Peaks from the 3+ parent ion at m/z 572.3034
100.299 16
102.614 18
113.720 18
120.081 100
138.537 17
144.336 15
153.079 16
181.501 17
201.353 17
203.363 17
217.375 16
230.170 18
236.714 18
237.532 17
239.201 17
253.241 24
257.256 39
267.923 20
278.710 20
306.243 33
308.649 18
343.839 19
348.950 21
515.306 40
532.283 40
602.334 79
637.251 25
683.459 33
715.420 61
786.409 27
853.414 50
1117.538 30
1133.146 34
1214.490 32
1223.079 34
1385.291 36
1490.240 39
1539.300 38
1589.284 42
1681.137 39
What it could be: {"(tmt)-VDASIFSSFSGAAAR": "90%"}
Molecular formula: C73[13C]4H120N19[15N]O24
Monoisotopic mass: 1713.8889 Da
Matched intensity: 32%
Cleavages seen: 5 of 14
Protein's organism: Mytilus galloprovincialis
Neutral mass: 1713.888 Da
Residues the ladder does not order: V1-A3, S7-F9, S10-R15
Annotated peaks:
| m/z | ion |
|---|---|
| 120.081 | F immonium |
| 230.170 | intact tag |
| 515.306 | b3 |
| 532.283 | y6 |
| 602.334 | b4 |
| 715.420 | b5 |
| 853.414 | y9 |

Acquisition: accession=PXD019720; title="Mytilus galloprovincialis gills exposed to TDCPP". organism=Mytilus galloprovincialis. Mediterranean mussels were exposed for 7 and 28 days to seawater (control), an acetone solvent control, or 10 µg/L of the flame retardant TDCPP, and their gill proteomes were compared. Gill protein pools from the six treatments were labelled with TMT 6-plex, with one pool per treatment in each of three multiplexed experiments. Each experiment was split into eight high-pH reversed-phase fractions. Recorded for this sample: run type: fraction series; material: gills; mixed conditions: control, solvent control (acetone) and TDCPP 10 µg/L at 7 and 28 days; extract: high pH reversed-phase peptide fraction; fraction: fraction 7. The proteins were cleaved with trypsin. Acquisition was done on LTQ Orbitrap Elite.